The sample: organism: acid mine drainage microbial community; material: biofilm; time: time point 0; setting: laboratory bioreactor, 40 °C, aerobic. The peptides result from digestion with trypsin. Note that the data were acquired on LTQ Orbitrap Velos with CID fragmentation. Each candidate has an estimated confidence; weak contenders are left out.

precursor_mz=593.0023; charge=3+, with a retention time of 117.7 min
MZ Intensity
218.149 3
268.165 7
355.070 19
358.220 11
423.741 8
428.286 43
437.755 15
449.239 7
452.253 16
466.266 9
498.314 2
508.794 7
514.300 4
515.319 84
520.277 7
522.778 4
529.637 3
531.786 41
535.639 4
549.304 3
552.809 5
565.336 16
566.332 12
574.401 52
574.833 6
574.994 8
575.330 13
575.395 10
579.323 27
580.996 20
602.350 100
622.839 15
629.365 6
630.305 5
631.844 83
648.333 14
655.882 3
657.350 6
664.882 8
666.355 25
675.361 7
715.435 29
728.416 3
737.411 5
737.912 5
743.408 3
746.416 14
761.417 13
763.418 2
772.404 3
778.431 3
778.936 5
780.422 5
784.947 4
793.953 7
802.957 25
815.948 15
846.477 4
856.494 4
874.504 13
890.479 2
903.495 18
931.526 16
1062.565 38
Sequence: ATLYAQLLGMLSSPLAK (99%)
Modified residues: none
Precursor error: -0.3 ppm
Share of listed intensity explained: 55%
Backbone bonds with an ion: 13 of 16
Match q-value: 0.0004
Order not shown by the fragments: A1-T2, P14-L15, A16-K17
Annotated peaks:
218.149 y2
428.286 y4
515.319 y5
602.350 y6
715.435 y7
358.220 y7++
846.477 y8
423.741 y8++
903.495 y9
452.253 y9++
508.794 y10++
565.336 y11++
629.365 y12++
664.882 y13++
746.416 y14++
802.957 y15++
535.639 y15+++
449.239 b4
520.277 b5
648.333 b6
761.417 b7
874.504 b8
931.526 b9
1062.565 b10
655.882 y13-H2O++
737.411 y14-H2O++
793.953 y15-H2O++
268.165 b3-H2O
743.408 b7-H2O
856.494 b8-H2O
737.912 y14-H2O++ isotope